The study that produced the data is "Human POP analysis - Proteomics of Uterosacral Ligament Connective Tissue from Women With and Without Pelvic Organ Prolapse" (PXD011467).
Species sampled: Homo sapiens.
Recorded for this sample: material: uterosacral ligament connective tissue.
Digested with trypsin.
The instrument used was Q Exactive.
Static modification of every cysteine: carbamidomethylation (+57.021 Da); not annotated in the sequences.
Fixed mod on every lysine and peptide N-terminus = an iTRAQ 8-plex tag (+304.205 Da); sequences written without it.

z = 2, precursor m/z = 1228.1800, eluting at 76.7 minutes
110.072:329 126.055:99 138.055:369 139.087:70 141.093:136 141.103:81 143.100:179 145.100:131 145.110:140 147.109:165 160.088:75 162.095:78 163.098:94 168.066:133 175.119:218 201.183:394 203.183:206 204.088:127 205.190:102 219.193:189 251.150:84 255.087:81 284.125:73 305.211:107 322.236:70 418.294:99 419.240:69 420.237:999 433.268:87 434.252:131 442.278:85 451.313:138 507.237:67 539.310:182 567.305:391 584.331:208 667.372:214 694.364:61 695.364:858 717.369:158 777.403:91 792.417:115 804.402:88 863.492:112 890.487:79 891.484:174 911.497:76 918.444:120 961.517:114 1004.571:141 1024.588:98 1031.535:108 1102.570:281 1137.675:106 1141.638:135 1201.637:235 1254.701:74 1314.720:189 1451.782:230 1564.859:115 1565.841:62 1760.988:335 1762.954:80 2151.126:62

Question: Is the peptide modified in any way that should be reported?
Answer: No, none to report.

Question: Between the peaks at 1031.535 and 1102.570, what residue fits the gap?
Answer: Observed 71.035, residue mass 71.037, matched to alanine (A).

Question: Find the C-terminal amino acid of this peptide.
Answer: Arginine, R.

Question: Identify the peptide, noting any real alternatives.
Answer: DFQPVLHLVALNSPLSGGMR (near certain, 99%)

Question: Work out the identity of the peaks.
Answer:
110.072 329 Imm-H
126.055 99 ?
138.055 369 ?
139.087 70 ?
141.093 136 ?
141.103 81 ?
143.100 179 ?
145.100 131 ?
145.110 140 ?
147.109 165 ?
160.088 75 ?
162.095 78 ?
163.098 94 ?
168.066 133 ?
175.119 218 y1
201.183 394 ?
203.183 206 ?
204.088 127 ?
205.190 102 ?
219.193 189 ?
251.150 84 LH internal
255.087 81 ?
284.125 73 ?
305.211 107 tag ion
322.236 70 ?
418.294 99 ?
419.240 69 ?
420.237 999 b1
433.268 87 ?
434.252 131 ?
442.278 85 ?
451.313 138 ?
507.237 67 y5
539.310 182 a2
567.305 391 b2
584.331 208 ?
667.372 214 a3
694.364 61 ?
695.364 858 b3
717.369 158 y7
777.403 91 ?
792.417 115 b4
804.402 88 y8
863.492 112 a5
890.487 79 ?
891.484 174 b5
911.497 76 ?
918.444 120 y9
961.517 114 ?
1004.571 141 b6
1024.588 98 ?
1031.535 108 y10
1102.570 281 y11
1137.675 106 ?
1141.638 135 b7
1201.637 235 y12
1254.701 74 b8
1314.720 189 y13
1451.782 230 y14
1564.859 115 y15
1565.841 62 ?
1760.988 335 y17
1762.954 80 ?
2151.126 62 ?
Probable co-eluting peptide: ETGANLAICQWGFDDEANHLLLQNNLPAVR/3 at m/z 1228.62, with y4 442.278 | b5 777.403 | b6 890.487 | y9 1024.588 | y10 1137.675